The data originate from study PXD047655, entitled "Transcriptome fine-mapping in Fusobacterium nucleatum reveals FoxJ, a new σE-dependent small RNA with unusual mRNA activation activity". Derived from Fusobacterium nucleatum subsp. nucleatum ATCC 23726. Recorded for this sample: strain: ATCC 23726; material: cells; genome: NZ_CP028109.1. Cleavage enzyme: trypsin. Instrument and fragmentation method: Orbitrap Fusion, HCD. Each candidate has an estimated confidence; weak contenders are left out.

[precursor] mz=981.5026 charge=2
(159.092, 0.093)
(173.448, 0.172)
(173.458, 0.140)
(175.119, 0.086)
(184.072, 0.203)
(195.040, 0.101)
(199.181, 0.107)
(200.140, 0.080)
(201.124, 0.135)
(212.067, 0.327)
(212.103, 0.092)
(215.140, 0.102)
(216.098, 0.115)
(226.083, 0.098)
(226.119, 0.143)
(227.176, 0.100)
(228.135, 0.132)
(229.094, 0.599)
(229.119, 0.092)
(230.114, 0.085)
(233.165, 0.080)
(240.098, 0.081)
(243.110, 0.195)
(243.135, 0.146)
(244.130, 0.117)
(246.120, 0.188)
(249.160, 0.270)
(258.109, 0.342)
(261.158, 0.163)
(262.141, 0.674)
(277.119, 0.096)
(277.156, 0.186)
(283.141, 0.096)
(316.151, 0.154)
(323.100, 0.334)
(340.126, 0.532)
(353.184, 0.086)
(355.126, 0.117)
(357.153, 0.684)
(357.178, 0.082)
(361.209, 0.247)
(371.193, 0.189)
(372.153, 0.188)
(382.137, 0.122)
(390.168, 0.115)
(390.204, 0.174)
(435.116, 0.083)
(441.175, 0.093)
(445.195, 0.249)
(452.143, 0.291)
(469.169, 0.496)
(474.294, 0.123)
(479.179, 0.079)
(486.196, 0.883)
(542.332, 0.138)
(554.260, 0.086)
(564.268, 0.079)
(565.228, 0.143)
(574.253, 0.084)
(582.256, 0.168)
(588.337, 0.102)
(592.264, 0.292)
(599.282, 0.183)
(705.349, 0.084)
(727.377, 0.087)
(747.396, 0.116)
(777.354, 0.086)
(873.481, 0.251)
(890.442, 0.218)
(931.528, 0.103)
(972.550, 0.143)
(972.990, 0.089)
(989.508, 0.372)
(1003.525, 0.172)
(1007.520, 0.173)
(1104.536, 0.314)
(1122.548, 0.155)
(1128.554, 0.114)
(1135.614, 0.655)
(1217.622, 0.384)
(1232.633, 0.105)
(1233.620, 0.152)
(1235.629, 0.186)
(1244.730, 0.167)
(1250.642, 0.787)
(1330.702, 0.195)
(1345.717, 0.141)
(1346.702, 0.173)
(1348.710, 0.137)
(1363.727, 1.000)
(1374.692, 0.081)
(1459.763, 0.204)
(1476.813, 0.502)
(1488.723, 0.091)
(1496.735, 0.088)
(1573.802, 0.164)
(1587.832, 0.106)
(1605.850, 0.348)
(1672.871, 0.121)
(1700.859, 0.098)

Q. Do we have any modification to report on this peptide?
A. No, none.

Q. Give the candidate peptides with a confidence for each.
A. NNQEIIDYVRENLVDK [99%]

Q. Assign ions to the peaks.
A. 1363.727 y11; 486.196 b4; 1250.642 y10; 357.153 b3; 262.141 y2; 1135.614 y9; 229.094 b2; 340.126 b3-NH3; 1476.813 y12; 469.169 b4-NH3; 1605.850 y13; 258.109 internal QE; 212.067 b2-NH3; 873.481 y7; 361.209 y3; 243.110 internal NQ; 371.193 internal QEI; 372.153 internal NQE; 599.282 b5; 1346.702 y11-NH3; 582.256 b5-NH3; 1233.620 y10-NH3; 243.135 internal EI; 972.550 y8; 1345.717 y11-H2O; 201.124 internal ID-CO; 228.135 internal NL; 474.294 y4; 1672.871 a14; 244.130 y2-H2O; 199.181 internal II-CO; 1587.832 y13-H2O; 1232.633 y10-H2O; 215.140 internal EI-CO; 588.337 y5; 227.176 internal II; 1700.859 b14; 229.119 internal ID; 1488.723 b12; 972.990 precursor-NH3++; 353.184 internal QEI-H2O; 230.114 internal QE-CO; 357.178 internal ENL; 240.098 internal QE-H2O; 200.140 internal NL-CO